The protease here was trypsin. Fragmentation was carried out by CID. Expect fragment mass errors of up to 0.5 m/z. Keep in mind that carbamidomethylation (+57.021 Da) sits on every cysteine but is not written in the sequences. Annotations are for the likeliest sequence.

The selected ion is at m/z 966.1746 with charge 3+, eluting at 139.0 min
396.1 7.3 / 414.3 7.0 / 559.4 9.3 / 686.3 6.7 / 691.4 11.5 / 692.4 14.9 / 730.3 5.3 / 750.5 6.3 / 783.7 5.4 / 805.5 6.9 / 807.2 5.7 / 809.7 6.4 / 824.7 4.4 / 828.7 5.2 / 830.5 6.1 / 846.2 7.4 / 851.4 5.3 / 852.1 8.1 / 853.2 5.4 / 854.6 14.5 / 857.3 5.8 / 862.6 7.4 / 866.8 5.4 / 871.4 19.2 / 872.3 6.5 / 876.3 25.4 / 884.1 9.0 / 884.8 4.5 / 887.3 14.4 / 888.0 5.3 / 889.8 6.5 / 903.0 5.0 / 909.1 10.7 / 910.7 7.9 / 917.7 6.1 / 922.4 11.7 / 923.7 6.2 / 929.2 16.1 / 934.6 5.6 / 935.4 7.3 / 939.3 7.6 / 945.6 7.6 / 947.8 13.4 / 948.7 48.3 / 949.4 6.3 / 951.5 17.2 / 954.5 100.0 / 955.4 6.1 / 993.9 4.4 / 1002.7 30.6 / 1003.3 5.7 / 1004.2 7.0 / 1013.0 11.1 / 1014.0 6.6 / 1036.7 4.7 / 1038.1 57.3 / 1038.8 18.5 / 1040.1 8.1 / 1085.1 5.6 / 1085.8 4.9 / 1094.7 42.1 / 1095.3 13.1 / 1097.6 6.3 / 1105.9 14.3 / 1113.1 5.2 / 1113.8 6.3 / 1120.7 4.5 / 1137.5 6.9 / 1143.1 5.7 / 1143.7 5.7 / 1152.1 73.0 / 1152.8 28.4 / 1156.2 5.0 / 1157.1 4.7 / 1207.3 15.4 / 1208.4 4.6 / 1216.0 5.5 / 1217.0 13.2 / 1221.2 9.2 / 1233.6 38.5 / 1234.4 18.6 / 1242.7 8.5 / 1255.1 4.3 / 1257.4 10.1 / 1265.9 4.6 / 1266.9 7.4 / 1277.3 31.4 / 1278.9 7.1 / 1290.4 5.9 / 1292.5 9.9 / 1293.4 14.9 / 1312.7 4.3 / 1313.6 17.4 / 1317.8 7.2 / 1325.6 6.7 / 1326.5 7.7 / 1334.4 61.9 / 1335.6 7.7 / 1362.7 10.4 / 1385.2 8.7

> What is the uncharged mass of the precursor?
Multiplying (m/z − 1.00728) by 3 gives a neutral mass of 2895.502 Da.

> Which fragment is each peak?
1152.1 b(19)(2+) or y(19)(2+)
1334.4 y(22)(2+)
1038.1 y(17)(2+)
1094.7 y(18)(2+)
1233.6 y(20)(2+)
1277.3 y(21)(2+)
1002.7 y(16)(2+)
871.4 y(14)(2+)
929.2 y(15)(2+)
1207.3 b(20)-H2O(2+)
692.4 b(6)-NH3 or y(17)(3+)
854.6 y(7)
1105.9 y(9)
1013.0 b(17)-H2O(2+)
1362.7 b(23)-H2O(2+)
1385.2 y(23)(2+)
852.1 y(21)(3+)
1137.5 b(10)-H2O
750.5 y(12)(2+)
807.2 y(13)(2+)
1265.9 b(21)(2+)

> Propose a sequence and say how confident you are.
QTNSYDLAFDELEK[+8.0142]EK[+8.0142]DFLQVIVK[+8.0142], secure

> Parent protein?
Uncharacterized protein SAV0385 (SAV0385, P60854), residues 61 to 84.

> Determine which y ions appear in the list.
y7, y9, y12, y13, y14, y15, y16, y17, y18, y20, y21, y22 and y23.

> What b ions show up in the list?
b21.

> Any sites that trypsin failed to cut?
None were missed.